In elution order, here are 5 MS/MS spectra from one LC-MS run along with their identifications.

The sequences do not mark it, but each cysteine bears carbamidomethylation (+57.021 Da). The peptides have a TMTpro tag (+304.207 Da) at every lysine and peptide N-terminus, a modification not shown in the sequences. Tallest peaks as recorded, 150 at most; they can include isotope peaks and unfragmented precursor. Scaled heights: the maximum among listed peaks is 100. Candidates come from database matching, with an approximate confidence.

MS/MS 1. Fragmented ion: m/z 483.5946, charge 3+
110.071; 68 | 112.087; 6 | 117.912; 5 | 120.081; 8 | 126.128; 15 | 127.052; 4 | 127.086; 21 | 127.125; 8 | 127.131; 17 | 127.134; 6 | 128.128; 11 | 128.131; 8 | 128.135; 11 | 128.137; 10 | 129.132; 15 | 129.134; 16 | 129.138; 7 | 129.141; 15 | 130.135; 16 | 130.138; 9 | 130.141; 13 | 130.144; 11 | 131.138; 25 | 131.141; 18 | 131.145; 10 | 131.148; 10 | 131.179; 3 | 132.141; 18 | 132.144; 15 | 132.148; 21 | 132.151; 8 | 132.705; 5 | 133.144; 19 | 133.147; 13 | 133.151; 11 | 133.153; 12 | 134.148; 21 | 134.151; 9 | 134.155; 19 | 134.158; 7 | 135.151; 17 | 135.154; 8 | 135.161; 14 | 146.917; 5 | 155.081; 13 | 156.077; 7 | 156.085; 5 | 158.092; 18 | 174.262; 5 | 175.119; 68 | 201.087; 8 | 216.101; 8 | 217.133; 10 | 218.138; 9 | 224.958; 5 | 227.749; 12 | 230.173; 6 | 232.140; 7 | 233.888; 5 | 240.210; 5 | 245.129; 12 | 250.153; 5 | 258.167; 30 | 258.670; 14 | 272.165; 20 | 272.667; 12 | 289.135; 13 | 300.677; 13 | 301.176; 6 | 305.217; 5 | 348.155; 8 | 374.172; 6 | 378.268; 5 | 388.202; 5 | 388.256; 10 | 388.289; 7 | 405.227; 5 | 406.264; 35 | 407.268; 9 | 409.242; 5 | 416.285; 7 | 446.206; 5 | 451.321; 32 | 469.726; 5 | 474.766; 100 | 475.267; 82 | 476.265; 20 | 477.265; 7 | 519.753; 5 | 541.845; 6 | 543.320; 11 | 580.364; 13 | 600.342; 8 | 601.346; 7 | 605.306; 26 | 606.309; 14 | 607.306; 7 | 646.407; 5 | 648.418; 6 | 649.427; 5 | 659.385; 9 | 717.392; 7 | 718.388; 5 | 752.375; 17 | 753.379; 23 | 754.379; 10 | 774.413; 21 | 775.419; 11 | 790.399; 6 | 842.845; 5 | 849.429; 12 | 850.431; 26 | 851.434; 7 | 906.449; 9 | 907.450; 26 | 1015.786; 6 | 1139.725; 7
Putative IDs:
- THGPFEAVMR [99%]
Annotated peaks: y1 (175.119) | y3 (405.227) | y4 (476.265) | y5 (605.306) | y6 (752.375) | y7 (849.429) | y8 (906.449) | b1 (406.264) | b2 (543.320) | b2++ (272.165) | b3 (600.342) | b3++ (300.677) | y1-NH3 (158.092) | y2-NH3 (289.135) | y3-NH3 (388.202) | a1 (378.268) | internal GP-CO (127.086) | internal GP (155.081) | internal EA (201.087) | internal PF-CO (217.133) | internal PF (245.129) | internal FEA (348.155) | internal PFE (374.172) | imm. H (110.071) | imm. R-NH3 (112.087) | imm. F (120.081) | intact tag (305.217) | tag reporter (126.128) | tag reporter (127.125) | tag reporter (127.131) | tag reporter (127.134) | tag reporter (128.128) | tag reporter (128.131) | tag reporter (128.135) | tag reporter (128.137) | tag reporter (129.132) | tag reporter (129.134) | tag reporter (129.138) | tag reporter (129.141) | tag reporter (130.135) | tag reporter (130.138) | tag reporter (130.141) | tag reporter (130.144) | tag reporter (131.138) | tag reporter (131.141) | tag reporter (131.145) | tag reporter (131.148) | tag reporter (132.141) | tag reporter (132.144) | tag reporter (132.148) | tag reporter (132.151) | tag reporter (133.144) | tag reporter (133.147) | tag reporter (133.151) | tag reporter (133.153) | tag reporter (134.148) | tag reporter (134.151) | tag reporter (134.155) | tag reporter (134.158) | tag reporter (135.151) | tag reporter (135.154) | tag reporter (135.161) | b2++ 13C (272.667) | b3++ 13C (301.176) | b1 13C (407.268) | y4 13C (477.265) | b3 13C (601.346) | y5 13C (606.309)

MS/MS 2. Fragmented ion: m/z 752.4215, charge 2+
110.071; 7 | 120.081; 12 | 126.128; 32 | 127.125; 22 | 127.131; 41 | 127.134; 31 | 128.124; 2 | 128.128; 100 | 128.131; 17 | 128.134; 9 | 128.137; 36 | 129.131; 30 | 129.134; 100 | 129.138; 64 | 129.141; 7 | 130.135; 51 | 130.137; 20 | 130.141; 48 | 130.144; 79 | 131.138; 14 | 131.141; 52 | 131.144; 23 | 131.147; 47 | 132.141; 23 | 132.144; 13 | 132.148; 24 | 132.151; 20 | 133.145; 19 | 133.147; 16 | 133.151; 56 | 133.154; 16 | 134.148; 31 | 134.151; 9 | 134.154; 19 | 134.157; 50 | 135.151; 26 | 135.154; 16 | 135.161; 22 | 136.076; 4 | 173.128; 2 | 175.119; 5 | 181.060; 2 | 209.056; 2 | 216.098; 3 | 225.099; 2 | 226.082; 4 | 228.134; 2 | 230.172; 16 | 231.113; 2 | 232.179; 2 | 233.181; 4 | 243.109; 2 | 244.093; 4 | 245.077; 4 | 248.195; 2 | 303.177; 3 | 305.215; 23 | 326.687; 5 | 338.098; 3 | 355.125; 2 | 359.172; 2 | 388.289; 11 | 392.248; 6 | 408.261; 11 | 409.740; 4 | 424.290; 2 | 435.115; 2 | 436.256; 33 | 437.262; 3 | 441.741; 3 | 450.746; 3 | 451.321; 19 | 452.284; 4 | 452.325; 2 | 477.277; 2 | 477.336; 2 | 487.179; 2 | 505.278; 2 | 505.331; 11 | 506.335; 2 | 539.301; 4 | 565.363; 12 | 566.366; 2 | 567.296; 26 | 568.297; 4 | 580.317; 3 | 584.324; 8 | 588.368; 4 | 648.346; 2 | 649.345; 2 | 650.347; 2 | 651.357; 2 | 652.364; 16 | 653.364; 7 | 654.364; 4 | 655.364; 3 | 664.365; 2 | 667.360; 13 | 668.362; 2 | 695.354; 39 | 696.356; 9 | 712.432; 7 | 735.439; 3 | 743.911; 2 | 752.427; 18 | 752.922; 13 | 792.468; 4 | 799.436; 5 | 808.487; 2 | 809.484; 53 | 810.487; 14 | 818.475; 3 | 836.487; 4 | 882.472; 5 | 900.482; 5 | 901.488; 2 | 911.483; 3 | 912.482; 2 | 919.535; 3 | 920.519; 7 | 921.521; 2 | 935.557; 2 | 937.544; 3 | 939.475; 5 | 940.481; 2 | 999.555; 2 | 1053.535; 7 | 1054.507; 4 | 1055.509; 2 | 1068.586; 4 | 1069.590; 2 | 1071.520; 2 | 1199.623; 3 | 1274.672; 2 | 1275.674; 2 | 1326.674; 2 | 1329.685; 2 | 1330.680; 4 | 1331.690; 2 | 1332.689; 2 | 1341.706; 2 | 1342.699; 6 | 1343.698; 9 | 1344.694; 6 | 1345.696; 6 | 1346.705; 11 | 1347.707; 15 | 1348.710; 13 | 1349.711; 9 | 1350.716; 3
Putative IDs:
- MMQPFNK [90%]
Annotated peaks: y1 (451.321) | y2 (565.363) | y3 (712.432) | y4 (809.484) | y5 (937.544) | y6 (1068.586) | b1 (436.256) | b2 (567.296) | b3 (695.354) | b5 (939.475) | y5-NH3 (920.519) | a1 (408.261) | a2 (539.301) | a3 (667.360) | a5 (911.483) | parent-NH3++ (743.911) | internal PFN (359.172) | imm. F (120.081) | intact tag (305.215) | tag reporter (126.128) | tag reporter (127.125) | tag reporter (127.131) | tag reporter (127.134) | tag reporter (128.124) | tag reporter (128.128) | tag reporter (128.131) | tag reporter (128.134) | tag reporter (128.137) | tag reporter (129.131) | tag reporter (129.134) | tag reporter (129.138) | tag reporter (129.141) | tag reporter (130.135) | tag reporter (130.137) | tag reporter (130.141) | tag reporter (130.144) | tag reporter (131.138) | tag reporter (131.141) | tag reporter (131.144) | tag reporter (131.147) | tag reporter (132.141) | tag reporter (132.144) | tag reporter (132.148) | tag reporter (132.151) | tag reporter (133.145) | tag reporter (133.147) | tag reporter (133.151) | tag reporter (133.154) | tag reporter (134.148) | tag reporter (134.151) | tag reporter (134.154) | tag reporter (134.157) | tag reporter (135.151) | tag reporter (135.154) | tag reporter (135.161) | b1 13C (437.262) | y1 13C (452.325) | y2 13C (566.366) | b2 13C (568.297) | a3 13C (668.362) | b3 13C (696.356) | y4 13C (810.487) | a5 13C (912.482) | y5-NH3 13C (921.521) | b5 13C (940.481) | y6 13C (1069.590)

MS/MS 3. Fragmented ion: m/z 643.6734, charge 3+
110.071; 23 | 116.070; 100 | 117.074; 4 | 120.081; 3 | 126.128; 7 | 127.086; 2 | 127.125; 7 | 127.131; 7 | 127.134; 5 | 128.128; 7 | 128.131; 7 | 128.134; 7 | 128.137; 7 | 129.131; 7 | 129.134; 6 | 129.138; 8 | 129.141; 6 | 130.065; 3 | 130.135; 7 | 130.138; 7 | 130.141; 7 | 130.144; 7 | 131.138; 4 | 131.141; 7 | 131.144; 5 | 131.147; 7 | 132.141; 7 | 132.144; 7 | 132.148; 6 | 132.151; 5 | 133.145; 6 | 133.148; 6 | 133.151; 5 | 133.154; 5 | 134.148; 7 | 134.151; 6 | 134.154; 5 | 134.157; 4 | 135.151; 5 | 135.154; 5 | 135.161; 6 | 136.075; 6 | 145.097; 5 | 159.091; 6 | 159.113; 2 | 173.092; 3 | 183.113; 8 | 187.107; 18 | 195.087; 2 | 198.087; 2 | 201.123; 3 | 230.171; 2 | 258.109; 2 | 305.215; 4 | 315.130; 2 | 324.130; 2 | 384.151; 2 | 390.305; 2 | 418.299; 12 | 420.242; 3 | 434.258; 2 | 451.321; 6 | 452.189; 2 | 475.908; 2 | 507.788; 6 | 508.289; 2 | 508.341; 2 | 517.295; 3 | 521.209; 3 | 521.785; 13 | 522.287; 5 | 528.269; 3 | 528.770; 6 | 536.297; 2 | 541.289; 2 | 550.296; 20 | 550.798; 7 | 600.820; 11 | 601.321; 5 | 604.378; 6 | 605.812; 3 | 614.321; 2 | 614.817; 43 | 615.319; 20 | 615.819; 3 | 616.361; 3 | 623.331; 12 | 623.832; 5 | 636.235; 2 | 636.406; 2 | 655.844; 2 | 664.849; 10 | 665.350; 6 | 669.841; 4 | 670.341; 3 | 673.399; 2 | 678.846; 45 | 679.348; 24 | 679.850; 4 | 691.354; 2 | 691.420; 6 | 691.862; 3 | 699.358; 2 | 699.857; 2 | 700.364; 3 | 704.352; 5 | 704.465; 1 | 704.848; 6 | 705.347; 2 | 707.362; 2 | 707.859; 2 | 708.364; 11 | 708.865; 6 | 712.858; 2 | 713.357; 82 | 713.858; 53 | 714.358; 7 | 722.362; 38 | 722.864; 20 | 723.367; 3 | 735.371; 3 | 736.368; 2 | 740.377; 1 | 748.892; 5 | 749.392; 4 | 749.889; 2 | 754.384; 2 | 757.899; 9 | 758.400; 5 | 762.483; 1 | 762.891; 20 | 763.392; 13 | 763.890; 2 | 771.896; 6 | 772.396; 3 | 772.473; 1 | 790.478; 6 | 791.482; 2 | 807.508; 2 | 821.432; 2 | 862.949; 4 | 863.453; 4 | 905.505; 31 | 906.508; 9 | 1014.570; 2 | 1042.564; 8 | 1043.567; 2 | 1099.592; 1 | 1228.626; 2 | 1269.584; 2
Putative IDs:
- LWSVDHGEQSVVTAP [99%]
Annotated peaks: y1 (116.070) | y2 (187.107) | b1 (418.299) | b2 (604.378) | b4 (790.478) | b5 (905.505) | b6 (1042.564) | b6++ (521.785) | b7 (1099.592) | b7++ (550.296) | b8 (1228.626) | b8++ (614.817) | b9++ (678.846) | b10++ (722.362) | b11++ (771.896) | b12++ (821.432) | b3-H2O (673.399) | b4-H2O (772.473) | b7-H2O++ (541.289) | b8-H2O++ (605.812) | b9-H2O++ (669.841) | b10-H2O++ (713.357) | b11-H2O++ (762.891) | b13-H2O++ (862.949) | a1 (390.305) | a4 (762.483) | a6 (1014.570) | internal TA-CO (145.097) | internal TA (173.092) | internal VT-H2O (183.113) | internal HG (195.087) | internal VT (201.123) | internal EQ (258.109) | internal GEQ (315.130) | internal HGE (324.130) | internal HGEQ (452.189) | imm. H (110.071) | imm. W (159.091) | intact tag (305.215) | tag reporter (126.128) | tag reporter (127.125) | tag reporter (127.131) | tag reporter (127.134) | tag reporter (128.128) | tag reporter (128.131) | tag reporter (128.134) | tag reporter (128.137) | tag reporter (129.131) | tag reporter (129.134) | tag reporter (129.138) | tag reporter (129.141) | tag reporter (130.135) | tag reporter (130.138) | tag reporter (130.141) | tag reporter (130.144) | tag reporter (131.138) | tag reporter (131.141) | tag reporter (131.144) | tag reporter (131.147) | tag reporter (132.141) | tag reporter (132.144) | tag reporter (132.148) | tag reporter (132.151) | tag reporter (133.145) | tag reporter (133.148) | tag reporter (133.151) | tag reporter (133.154) | tag reporter (134.148) | tag reporter (134.151) | tag reporter (134.154) | tag reporter (134.157) | tag reporter (135.151) | tag reporter (135.154) | tag reporter (135.161) | y1 13C (117.074) | b6++ 13C (522.287) | b7++ 13C (550.798) | b8++ 13C (615.319) | b8++ 13C2 (615.819) | b9-H2O++ 13C (670.341) | b9++ 13C (679.348) | b9++ 13C2 (679.850) | b10-H2O++ 13C (713.858) | b10-H2O++ 13C2 (714.358) | b10++ 13C (722.864) | b10++ 13C2 (723.367) | b11-H2O++ 13C (763.392) | b11-H2O++ 13C2 (763.890) | b11++ 13C (772.396) | b4 13C (791.482) | b13-H2O++ 13C (863.453) | b5 13C (906.508) | b6 13C (1043.567)

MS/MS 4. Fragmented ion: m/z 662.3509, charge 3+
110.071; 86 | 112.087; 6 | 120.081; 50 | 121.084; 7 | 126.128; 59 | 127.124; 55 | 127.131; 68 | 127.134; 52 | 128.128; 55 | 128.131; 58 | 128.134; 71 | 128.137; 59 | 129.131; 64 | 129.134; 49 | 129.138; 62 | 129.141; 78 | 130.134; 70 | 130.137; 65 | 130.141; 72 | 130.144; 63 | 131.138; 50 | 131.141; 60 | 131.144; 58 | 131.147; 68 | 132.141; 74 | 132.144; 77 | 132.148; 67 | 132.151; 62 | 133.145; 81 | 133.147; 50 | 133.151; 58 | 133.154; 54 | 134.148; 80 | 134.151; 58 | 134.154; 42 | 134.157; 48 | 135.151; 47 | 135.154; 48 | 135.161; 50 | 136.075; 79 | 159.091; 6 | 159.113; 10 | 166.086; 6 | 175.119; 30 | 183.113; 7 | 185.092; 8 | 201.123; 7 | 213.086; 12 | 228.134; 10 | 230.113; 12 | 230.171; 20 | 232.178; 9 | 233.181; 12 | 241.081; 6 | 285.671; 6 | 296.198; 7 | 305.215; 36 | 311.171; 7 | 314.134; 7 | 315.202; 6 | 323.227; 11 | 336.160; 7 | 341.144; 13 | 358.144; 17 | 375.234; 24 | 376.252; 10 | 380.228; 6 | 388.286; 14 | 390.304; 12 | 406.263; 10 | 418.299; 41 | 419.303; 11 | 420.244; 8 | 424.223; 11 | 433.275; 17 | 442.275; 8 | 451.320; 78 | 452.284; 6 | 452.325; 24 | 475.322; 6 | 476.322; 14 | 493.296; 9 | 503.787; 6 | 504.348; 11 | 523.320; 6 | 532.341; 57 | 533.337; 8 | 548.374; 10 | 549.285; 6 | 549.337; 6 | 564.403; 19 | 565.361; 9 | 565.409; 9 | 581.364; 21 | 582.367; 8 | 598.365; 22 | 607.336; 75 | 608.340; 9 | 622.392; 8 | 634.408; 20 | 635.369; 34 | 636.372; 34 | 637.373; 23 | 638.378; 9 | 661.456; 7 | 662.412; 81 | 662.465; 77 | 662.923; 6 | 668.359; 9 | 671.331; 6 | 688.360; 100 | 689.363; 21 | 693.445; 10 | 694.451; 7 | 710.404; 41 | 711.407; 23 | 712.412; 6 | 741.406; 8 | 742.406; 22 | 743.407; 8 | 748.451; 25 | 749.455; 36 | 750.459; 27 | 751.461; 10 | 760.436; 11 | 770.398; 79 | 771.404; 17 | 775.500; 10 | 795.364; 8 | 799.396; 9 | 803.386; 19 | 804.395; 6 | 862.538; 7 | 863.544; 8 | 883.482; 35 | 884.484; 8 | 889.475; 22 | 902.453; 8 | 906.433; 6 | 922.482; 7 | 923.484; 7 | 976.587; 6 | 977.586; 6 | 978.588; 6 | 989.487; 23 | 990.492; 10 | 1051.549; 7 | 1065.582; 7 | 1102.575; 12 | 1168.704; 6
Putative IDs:
- TSNYLISVDPTDLSR [90%]
Annotated peaks: y1 (175.119) | y3 (375.234) | y6 (688.360) | y7 (803.386) | y8 (902.453) | y9 (989.487) | y10 (1102.575) | b1 (406.263) | b2 (493.296) | b3 (607.336) | b4 (770.398) | b5 (883.482) | y6-NH3 (671.331) | b7-H2O (1065.582) | a4 (742.406) | internal DPT (314.134) | imm. R-NH3 (112.087) | imm. Y (136.075) | intact tag (305.215) | tag reporter (126.128) | tag reporter (127.124) | tag reporter (127.131) | tag reporter (127.134) | tag reporter (128.128) | tag reporter (128.131) | tag reporter (128.134) | tag reporter (128.137) | tag reporter (129.131) | tag reporter (129.134) | tag reporter (129.138) | tag reporter (129.141) | tag reporter (130.134) | tag reporter (130.137) | tag reporter (130.141) | tag reporter (130.144) | tag reporter (131.138) | tag reporter (131.141) | tag reporter (131.144) | tag reporter (131.147) | tag reporter (132.141) | tag reporter (132.144) | tag reporter (132.148) | tag reporter (132.151) | tag reporter (133.145) | tag reporter (133.147) | tag reporter (133.151) | tag reporter (133.154) | tag reporter (134.148) | tag reporter (134.151) | tag reporter (134.154) | tag reporter (134.157) | tag reporter (135.151) | tag reporter (135.154) | tag reporter (135.161) | b3 13C (608.340) | y6 13C (689.363) | a4 13C (743.407) | b4 13C (771.404) | y7 13C (804.395) | b5 13C (884.484) | y9 13C (990.492)

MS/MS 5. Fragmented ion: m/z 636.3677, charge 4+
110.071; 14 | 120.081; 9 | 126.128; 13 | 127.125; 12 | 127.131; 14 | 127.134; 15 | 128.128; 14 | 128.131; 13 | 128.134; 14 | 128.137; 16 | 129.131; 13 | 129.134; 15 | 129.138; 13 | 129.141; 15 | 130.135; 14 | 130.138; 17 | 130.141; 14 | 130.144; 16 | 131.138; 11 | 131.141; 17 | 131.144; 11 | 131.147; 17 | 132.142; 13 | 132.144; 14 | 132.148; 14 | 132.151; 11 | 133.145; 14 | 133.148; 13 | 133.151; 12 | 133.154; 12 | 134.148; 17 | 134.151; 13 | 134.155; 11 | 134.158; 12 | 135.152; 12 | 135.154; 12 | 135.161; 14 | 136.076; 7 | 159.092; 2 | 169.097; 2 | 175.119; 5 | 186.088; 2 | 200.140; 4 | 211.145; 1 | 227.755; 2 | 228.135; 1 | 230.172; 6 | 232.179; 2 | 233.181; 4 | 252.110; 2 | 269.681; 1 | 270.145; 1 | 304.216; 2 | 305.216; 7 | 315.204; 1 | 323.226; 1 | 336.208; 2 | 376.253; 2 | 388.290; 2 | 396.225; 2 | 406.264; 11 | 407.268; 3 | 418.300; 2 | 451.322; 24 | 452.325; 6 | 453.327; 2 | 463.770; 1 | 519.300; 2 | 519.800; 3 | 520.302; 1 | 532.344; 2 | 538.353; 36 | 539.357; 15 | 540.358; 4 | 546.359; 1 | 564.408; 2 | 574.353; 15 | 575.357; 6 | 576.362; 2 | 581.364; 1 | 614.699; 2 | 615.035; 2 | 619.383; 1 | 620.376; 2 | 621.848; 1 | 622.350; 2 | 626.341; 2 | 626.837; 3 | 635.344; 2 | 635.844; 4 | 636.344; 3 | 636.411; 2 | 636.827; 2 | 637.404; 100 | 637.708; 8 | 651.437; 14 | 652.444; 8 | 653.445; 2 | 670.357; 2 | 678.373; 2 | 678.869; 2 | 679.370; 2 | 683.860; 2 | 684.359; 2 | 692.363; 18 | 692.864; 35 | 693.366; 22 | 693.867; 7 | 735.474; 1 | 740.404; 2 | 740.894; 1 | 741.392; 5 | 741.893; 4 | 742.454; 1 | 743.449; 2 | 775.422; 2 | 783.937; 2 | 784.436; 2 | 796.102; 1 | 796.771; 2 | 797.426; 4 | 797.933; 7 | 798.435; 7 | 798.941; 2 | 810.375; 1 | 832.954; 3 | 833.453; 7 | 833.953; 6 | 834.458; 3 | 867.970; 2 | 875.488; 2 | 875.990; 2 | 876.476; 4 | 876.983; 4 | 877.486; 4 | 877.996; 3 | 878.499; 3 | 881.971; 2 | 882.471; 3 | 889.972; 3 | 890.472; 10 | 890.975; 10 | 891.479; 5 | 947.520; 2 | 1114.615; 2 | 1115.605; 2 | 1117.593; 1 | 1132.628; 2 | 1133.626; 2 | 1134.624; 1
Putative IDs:
- TPAPATTTSHNPLANILSK [99%]
Annotated peaks: y1 (451.322) | y2 (538.353) | y2++ (269.681) | y3 (651.437) | b1 (406.264) | b3 (574.353) | b5 (742.454) | b9 (1132.628) | b11++ (692.363) | b12++ (740.894) | b13++ (797.426) | b14++ (832.954) | b15++ (889.972) | b9-H2O (1114.615) | b10-H2O++ (626.341) | b11-NH3++ (683.860) | a3 (546.359) | internal PA (169.097) | internal AN (186.088) | internal NI-CO (200.140) | internal PL (211.145) | internal NI (228.135) | internal HN (252.110) | internal PAT (270.145) | internal NPLA (396.225) | imm. H (110.071) | intact tag (305.216) | tag reporter (126.128) | tag reporter (127.125) | tag reporter (127.131) | tag reporter (127.134) | tag reporter (128.128) | tag reporter (128.131) | tag reporter (128.134) | tag reporter (128.137) | tag reporter (129.131) | tag reporter (129.134) | tag reporter (129.138) | tag reporter (129.141) | tag reporter (130.135) | tag reporter (130.138) | tag reporter (130.141) | tag reporter (130.144) | tag reporter (131.138) | tag reporter (131.141) | tag reporter (131.144) | tag reporter (131.147) | tag reporter (132.142) | tag reporter (132.144) | tag reporter (132.148) | tag reporter (132.151) | tag reporter (133.145) | tag reporter (133.148) | tag reporter (133.151) | tag reporter (133.154) | tag reporter (134.148) | tag reporter (134.151) | tag reporter (134.155) | tag reporter (134.158) | tag reporter (135.152) | tag reporter (135.154) | tag reporter (135.161) | b1 13C (407.268) | y1 13C (452.325) | y1 13C2 (453.327) | y2 13C (539.357) | y2 13C2 (540.358) | b3 13C (575.357) | b3 13C2 (576.362) | b10-H2O++ 13C (626.837) | y3 13C (652.444) | y3 13C2 (653.445) | b11-NH3++ 13C (684.359) | b13++ 13C (797.933) | b13++ 13C2 (798.435) | b13++ 13C3 (798.941) | b9 13C (1133.626) | b9 13C2 (1134.624)

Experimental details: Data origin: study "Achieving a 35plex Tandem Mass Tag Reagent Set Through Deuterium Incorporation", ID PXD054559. The biological material was derived from Homo sapiens. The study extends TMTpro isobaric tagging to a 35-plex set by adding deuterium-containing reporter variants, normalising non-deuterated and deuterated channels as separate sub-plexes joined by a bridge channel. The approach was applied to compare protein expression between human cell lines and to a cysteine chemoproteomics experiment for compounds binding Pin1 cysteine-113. Cell lysis in 8 M urea/EPPS, reduction (TCEP), alkylation (iodoacetamide), chloroform-methanol precipitation, Lys-C/trypsin digestion, TMTpro/TMTproD labelling with bridge channel, pooling, Sep-Pak desalting; Orbitrap Exploris 480 / Eclipse LC-MS/MS. The sample: material: cells. The enzyme used for digestion was trypsin. The peptide ions were fragmented by HCD.